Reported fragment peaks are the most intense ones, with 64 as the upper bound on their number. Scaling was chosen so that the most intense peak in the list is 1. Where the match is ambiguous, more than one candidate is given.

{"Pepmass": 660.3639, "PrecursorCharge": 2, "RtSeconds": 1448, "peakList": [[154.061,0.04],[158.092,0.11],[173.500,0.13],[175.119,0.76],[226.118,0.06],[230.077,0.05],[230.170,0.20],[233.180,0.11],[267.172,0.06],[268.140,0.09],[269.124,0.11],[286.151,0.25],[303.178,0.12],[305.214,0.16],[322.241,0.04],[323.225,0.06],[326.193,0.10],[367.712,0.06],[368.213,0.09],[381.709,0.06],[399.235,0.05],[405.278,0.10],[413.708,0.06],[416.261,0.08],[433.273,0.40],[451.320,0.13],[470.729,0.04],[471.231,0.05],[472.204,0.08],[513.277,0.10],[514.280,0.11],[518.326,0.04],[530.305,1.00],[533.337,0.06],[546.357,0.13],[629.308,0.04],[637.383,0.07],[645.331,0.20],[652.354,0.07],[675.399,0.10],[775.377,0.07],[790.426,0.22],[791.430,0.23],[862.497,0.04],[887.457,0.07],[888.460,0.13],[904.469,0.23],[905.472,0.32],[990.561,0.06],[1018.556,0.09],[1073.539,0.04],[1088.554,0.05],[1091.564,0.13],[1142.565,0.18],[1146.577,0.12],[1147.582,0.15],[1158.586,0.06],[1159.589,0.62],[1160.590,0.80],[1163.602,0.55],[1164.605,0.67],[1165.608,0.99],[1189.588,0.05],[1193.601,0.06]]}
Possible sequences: {"(+304.21)-QLEDNIQR": "99%"}
Modifications: a TMTpro tag on the N-terminus | Elemental formula: C49[13C]7H95N15[15N]2O19 | Calculated mass: 1318.7166 Da | Precursor error: -2.5 ppm | Explained intensity: 36% | Cleavages seen: 7 of 7 | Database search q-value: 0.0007 | Neutral mass: 1318.713 Da | Order taken from the database: none
Peak labels: 158.092 = y1-NH3 | 175.119 = y1 | 286.151 = y2-NH3 | 303.178 = y2 | 305.214 = cleaved tag | 399.235 = y3-NH3 | 405.278 = a1 | 416.261 = y3 | 433.273 = b1 | 472.204 = int LEDN | 513.277 = y4-NH3 | 530.305 = y4 | 546.357 = b2 | 645.331 = y5 | 675.399 = b3 | 790.426 = b4 | 887.457 = y7 | 904.469 = b5

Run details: The sample was prepared from Rattus norvegicus. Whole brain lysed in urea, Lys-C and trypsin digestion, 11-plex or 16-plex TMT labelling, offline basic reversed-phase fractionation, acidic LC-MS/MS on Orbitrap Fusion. The sample: material: whole brain. The sample was digested using trypsin. MS instrument: Orbitrap Fusion | fragmentation: HCD.